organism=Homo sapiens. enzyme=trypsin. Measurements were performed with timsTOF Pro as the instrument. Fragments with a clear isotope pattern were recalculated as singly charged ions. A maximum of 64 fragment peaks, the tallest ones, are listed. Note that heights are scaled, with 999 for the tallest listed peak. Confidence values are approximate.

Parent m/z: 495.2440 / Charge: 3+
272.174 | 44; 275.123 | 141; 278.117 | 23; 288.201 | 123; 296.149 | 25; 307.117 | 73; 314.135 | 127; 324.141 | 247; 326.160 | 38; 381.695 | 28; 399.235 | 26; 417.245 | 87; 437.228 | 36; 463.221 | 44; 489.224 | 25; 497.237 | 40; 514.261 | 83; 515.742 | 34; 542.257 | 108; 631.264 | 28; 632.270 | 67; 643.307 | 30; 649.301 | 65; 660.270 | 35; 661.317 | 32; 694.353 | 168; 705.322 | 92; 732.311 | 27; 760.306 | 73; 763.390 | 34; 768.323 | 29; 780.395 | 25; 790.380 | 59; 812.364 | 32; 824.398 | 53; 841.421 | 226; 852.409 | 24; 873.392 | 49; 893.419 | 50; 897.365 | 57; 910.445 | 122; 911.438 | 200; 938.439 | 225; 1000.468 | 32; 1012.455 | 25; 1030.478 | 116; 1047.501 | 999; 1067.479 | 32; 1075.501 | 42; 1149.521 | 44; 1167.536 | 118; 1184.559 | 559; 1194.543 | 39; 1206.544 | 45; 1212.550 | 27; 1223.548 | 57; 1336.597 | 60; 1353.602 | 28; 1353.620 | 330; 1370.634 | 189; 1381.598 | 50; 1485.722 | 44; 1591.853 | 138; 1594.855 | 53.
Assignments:
- a2, 272.174
- int(HH), 275.123
- y2, 288.201
- y3-H2O, 399.235
- y3, 417.245
- b3, 437.228
- y4-NH3, 514.261
- y8-NH3++, 515.742
- b5, 643.307
- y5, 694.353
- b6, 790.380
- y6-NH3, 824.398
- y6, 841.421
- y7-NH3, 893.419
- y7, 910.445
- y8-NH3, 1030.478
- y8, 1047.501
- b8, 1067.479
- y9-NH3, 1167.536
- y9, 1184.559
- y10-NH3, 1353.620
- y10, 1370.634
Top hit: IWHHS[Dehydrated]FYNELR
Match probability: 0.90
Competing matches: none in contention
Chemical formula: C71H94N20O16
Precursor mass error: -3.7 ppm
Backbone bonds with an ion: 8 of 10
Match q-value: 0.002
Precursor neutral mass: 1482.710 Da
Order taken from the database: Y7-N8, L10-R11